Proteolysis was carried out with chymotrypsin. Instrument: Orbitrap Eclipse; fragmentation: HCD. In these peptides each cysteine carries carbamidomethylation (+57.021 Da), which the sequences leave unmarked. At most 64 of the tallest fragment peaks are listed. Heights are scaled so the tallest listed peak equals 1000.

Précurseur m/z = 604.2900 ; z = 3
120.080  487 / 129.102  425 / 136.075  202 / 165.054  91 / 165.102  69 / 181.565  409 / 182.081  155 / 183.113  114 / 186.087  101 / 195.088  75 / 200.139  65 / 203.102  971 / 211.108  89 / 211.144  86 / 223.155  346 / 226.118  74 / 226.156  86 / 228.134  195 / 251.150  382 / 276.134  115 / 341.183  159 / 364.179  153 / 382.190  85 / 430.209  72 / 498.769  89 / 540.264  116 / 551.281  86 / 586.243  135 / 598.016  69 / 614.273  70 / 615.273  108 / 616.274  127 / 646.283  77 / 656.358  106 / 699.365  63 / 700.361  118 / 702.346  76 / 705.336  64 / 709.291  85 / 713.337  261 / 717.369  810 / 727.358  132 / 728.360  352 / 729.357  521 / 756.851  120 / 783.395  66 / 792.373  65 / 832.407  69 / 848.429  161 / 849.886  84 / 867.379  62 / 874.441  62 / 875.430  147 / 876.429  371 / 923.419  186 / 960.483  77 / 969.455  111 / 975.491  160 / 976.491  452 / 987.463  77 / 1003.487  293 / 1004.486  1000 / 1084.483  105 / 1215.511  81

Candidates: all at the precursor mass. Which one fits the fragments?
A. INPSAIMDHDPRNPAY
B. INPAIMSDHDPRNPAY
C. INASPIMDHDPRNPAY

C - INASPIMDHDPRNPAY.

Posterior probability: 0.99
Fragment matches: imm Y at 136.075, y1 at 182.081, a2 at 200.139, b2-17 at 211.108, b2 at 228.134, y12(2+) at 713.337, y6 at 717.369, y13(2+) at 756.851, y14(2+) at 792.373, y7 at 832.407, y8 at 969.455, y9 at 1084.483, y10 at 1215.511